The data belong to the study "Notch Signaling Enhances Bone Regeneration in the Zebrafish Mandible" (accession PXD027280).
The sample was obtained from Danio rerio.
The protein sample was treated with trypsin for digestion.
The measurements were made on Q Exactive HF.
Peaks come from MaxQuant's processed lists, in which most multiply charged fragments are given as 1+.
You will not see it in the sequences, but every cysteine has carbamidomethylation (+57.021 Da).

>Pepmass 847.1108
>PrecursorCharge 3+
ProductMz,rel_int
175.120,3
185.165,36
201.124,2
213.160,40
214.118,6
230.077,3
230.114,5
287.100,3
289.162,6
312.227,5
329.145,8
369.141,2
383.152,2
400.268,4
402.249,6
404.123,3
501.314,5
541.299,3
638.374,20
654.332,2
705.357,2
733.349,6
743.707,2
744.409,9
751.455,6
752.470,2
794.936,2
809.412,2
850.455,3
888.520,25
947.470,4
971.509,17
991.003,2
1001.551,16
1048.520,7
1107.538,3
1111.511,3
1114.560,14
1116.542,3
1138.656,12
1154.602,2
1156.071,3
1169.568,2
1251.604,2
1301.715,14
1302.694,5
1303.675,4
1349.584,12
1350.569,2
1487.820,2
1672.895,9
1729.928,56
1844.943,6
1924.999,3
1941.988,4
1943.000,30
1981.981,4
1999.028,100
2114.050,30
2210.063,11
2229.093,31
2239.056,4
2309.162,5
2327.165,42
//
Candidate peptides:
* LVVNDGPDGGQSVYHIHIHVLGGR (firm)
Chemical formula: C112H175N35O33
Matched intensity: 76%
Cleavages seen: 20 of 23
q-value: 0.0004
From protein: Histidine triad nucleotide-binding protein 1 (hint1, Q642J0)
Residues: 96-119
Observed mass: 2538.311 Da
Assigned peaks: 175.120 is y1; 185.165 is a2; 213.160 is b2; 214.118 is int. VN; 230.077 is int. ND; 287.100 is int. NDG; 289.162 is y3; 312.227 is b3; 329.145 is int. VND; 402.249 is y4; 501.314 is y5; 541.299 is b5; 638.374 is y6; 744.409 is y13++; 751.455 is y7; 809.412 is y23+++; 888.520 is y8; 971.509 is y18++; 991.003 is y19-H2O++; 1048.520 is y20-H2O++; 1114.560 is y21++; 1138.656 is y10; 1154.602 is b22++; 1301.715 is y11; 1487.820 is y13; 1672.895 is y15; 1729.928 is y16; 1844.943 is y17; 1924.999 is y18-NH3; 1941.988 is y18; 1981.981 is y19-NH3; 1999.028 is y19; 2114.050 is y20; 2210.063 is y21-H2O; 2309.162 is y22-H2O; 2327.165 is y22